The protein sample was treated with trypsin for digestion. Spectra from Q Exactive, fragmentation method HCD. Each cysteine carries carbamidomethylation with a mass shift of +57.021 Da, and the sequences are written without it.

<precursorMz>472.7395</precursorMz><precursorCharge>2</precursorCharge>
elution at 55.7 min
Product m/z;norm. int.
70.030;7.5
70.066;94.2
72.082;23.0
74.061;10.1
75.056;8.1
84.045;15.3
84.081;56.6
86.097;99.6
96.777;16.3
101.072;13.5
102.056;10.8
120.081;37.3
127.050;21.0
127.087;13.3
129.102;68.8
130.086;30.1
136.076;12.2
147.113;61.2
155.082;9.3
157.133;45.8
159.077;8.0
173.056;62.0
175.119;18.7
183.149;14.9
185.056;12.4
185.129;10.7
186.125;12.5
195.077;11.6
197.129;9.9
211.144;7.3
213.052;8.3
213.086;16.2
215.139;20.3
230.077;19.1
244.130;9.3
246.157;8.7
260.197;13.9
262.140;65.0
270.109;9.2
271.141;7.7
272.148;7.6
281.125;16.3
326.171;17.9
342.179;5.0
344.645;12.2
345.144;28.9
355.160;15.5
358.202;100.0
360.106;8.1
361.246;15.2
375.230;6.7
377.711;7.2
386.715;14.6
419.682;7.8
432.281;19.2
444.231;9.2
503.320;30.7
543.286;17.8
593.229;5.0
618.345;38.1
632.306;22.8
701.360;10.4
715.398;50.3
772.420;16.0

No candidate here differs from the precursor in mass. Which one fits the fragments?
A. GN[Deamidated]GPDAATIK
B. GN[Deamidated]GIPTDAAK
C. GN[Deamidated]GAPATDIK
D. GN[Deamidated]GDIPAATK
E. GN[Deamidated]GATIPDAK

It is A, GN[Deamidated]GPDAATIK. The number of matched b and y ions is 13 for A, 8 for B, 10 for C, 8 for D and 8 for E.

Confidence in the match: probable
Fragment matches: 147.113 = y1, 260.197 = y2, 361.246 = y3, 432.281 = y4, 503.320 = y5, 618.345 = y6, 715.398 = y7, 358.202 = y7++, 772.420 = y8, 386.715 = y8++, 444.231 = y9++, 173.056 = b2, 230.077 = b3, 129.102 = y1-H2O, 130.086 = y1-NH3, 377.711 = y8-H2O++, 213.052 = b3-NH3, 127.087 = internal-GP-CO, 155.082 = internal-GP, 197.129 = internal-TI-H2O, 213.086 = internal-PD, 215.139 = internal-TI, 244.130 = internal-AAT, 270.109 = internal-N[Deamidated]GP, 355.160 = internal-PDAA, 70.066 = imm. P, 74.061 = imm. T, 84.081 = imm. K-NH3, 86.097 = imm. L/I